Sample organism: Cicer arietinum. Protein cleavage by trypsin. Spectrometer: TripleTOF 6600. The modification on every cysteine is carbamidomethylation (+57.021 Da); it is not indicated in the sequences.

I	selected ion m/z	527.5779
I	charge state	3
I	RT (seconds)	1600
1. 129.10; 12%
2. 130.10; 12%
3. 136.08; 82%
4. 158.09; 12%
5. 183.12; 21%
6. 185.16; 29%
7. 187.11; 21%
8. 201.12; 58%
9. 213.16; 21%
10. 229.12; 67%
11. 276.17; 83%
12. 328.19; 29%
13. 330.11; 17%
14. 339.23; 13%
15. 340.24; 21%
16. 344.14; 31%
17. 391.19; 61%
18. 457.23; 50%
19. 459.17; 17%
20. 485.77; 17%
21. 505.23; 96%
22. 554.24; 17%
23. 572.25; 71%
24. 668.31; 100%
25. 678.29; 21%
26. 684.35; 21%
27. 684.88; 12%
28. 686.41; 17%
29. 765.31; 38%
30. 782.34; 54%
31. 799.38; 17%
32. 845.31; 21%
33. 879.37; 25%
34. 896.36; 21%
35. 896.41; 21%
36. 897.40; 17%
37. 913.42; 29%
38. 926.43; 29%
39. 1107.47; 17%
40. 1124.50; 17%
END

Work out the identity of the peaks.
imm(Y) at 136.08; y(1)-NH3 at 158.09; a(2) at 201.12; b(2) at 229.12; y(2) at 276.17; b(3) at 328.19; y(3) at 391.19; b(4) at 457.23; int DVED at 459.17; y(4) at 505.23; b(5)-H2O at 554.24; b(5) at 572.25; y(5) at 668.31; y(6)-NH3 at 765.31; y(6) at 782.34; b(7) at 799.38; y(7)-NH3 at 879.37; b(8)-NH3 at 896.41; b(8) at 913.42; y(9)-NH3 at 1107.47; y(9) at 1124.50

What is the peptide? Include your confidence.
LDVEDLNNYNDTR
Match confidence: confident
Other contenders: none

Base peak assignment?
What appears at m/z 668.31 is y(5), namely the last 5 residues (YNDTR), charge 1+.